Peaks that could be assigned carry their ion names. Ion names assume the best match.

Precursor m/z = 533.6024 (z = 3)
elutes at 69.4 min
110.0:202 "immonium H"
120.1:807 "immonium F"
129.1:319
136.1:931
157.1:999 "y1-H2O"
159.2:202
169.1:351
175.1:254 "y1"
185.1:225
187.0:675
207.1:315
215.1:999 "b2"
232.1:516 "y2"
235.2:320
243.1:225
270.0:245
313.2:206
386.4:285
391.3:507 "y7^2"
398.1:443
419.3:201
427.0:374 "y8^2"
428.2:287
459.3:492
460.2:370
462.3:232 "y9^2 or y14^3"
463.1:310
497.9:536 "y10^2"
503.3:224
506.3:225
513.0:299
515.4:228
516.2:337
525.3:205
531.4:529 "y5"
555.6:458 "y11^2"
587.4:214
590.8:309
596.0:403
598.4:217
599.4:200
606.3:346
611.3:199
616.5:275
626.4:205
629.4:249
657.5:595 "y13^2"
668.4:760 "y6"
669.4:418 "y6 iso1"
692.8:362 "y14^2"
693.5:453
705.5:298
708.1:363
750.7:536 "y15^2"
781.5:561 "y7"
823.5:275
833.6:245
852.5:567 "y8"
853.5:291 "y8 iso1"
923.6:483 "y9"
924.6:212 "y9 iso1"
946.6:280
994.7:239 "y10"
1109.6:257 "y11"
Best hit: VDAGFDAAALHALDGR (confident)
Modifications: none; Chemical formula: C69H107N21O23; Error: +0.3 ppm; Explained intensity: 48%; Bonds covered: 12 of 15; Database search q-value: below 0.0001; Source protein: Transmembrane protein (TGME49_213910, S8FC61); Location: 264-279; Organism: Toxoplasma gondii; Precursor neutral mass: 1597.785 Da

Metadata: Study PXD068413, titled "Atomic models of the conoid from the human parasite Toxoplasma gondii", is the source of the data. The sample derives from Toxoplasma gondii. The protease here was trypsin. What were the spectra measured on? Orbitrap Eclipse. Fragment masses are of low resolution, good to about 0.5 m/z.